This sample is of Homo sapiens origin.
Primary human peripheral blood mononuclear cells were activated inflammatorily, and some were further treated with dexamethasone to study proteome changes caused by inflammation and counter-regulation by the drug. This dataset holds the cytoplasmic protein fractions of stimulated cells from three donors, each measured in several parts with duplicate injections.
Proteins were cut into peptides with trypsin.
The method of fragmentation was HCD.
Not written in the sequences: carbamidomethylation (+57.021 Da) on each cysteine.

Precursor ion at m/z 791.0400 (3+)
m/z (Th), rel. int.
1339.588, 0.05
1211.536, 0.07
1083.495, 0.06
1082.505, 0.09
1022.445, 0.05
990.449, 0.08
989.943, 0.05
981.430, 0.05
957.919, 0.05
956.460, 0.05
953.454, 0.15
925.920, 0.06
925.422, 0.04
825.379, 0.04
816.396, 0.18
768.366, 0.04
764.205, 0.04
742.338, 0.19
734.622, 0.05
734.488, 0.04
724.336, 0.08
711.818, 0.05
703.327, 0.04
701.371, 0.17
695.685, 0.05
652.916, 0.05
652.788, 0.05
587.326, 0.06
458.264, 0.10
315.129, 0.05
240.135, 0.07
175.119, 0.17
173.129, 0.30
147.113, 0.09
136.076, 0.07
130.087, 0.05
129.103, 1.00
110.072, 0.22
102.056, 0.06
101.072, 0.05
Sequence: SLKEAENLM(ox)QEEHDNQANVR (90%)
Formula: C95H155N31O38S | Calculated monoisotopic mass: 2370.0870 Da | Protein: Antiviral innate immune response effector IFIT1 (IFIT1, P09914) | Observed mass: 2370.098 Da | Residues the ladder does not order: S1-L2, K3-E4, A5-M9, Q16-V19
Identified fragments: y(1) = 175.119, y(5) = 587.326, y(6) = 701.371, y(7) = 816.396, y(8) = 953.454, y(9) = 1082.505, y(10) = 1211.536, y(11) = 1339.588, y(18)^3+ = 724.336, b(4) = 458.264, a(2) = 173.129, int AEN = 315.129, immonium Q = 101.072, immonium E = 102.056, immonium H = 110.072